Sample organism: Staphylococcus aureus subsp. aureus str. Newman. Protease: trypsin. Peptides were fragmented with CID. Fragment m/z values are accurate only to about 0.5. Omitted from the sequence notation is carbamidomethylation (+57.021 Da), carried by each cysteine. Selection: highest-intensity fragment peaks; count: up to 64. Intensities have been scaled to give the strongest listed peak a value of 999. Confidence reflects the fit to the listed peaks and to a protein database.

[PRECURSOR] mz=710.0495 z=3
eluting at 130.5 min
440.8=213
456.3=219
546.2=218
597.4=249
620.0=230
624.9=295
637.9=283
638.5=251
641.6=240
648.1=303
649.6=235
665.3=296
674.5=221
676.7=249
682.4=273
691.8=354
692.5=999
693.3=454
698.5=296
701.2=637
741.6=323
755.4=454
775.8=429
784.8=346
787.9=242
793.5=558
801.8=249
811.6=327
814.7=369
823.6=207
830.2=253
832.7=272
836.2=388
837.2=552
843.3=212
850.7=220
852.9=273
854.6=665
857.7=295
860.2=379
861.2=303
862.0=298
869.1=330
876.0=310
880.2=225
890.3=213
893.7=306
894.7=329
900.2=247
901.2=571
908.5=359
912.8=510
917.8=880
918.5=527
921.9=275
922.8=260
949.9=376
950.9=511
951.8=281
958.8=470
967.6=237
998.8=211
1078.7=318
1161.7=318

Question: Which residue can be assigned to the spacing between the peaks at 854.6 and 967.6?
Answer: Gap of 113.0 observed, consistent with residue mass 113.1 for leucine or isoleucine (L/I).

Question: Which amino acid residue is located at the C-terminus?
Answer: Arginine, symbol R.

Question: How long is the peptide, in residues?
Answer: 20 residues long.

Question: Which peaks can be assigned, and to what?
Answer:
456.3 → y4
641.6 → y6 +NA
755.4 → y7 +N
854.6 → y8 +V
967.6 → y9 +L
648.1 → y12 2+ +LDV
691.8 → y13 2+ +S
793.5 → y15 2+ +FG
857.7 → y16 2+ +Q
901.2 → y17 2+ +S
950.9 → y18 2+ +V
1161.7 → b11
637.9 → b12 2+ +L
801.8 → b15 2+ +VNN
837.2 → b16 2+ +A
921.9 → b18 2+ +GI

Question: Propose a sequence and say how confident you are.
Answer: EVVSQFGSLDVLVNNAGITR[+10.0083]
Confidence in the match: very strong, 99%

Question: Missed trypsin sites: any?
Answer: No, none.

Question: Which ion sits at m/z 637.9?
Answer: Ion b12 2+ is the peak at m/z 637.9: the first 12 residues (EVVSQFGSLDVL), charge 2+.

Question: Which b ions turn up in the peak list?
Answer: b11, b12, b15, b16 and b18.

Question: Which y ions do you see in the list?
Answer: y4, y6, y7, y8, y9, y12, y13, y15, y16, y17 and y18.